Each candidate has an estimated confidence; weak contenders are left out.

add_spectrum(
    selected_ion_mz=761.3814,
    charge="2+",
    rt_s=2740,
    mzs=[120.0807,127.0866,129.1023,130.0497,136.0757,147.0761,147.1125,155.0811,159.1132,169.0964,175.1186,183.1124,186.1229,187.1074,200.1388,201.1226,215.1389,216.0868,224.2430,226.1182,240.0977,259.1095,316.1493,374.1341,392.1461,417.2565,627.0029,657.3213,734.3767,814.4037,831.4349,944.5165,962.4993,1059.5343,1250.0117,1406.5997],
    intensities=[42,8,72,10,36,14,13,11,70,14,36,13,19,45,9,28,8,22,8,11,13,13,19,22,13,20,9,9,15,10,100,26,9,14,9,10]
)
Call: SVEFDLPTTDNKR
Confidence: very high
Modifications: none | Formula: C65H104N18O24 | Error: +0.8 ppm | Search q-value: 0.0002 | Stretches of unproven order: S1-V2, T8-D10, N11-K12
Assignments: 120.0807: Imm-F, 159.1132: a2, 169.0964: b2-H2O, 175.1186: y1, 187.1074: b2, 316.1493: b3, 374.1341: int(EFD-H2O), 392.1461: int(EFD), 417.2565: y3, 657.3213: int(PTTDNK), 734.3767: y6, 814.4037: y7-NH3, 831.4349: y7, 944.5165: y8, 1059.5343: y9

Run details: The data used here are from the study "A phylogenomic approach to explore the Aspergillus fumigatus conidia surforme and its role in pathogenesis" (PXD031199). The proteins underwent trypsin digestion. Measurements were performed with Q Exactive HF as the instrument.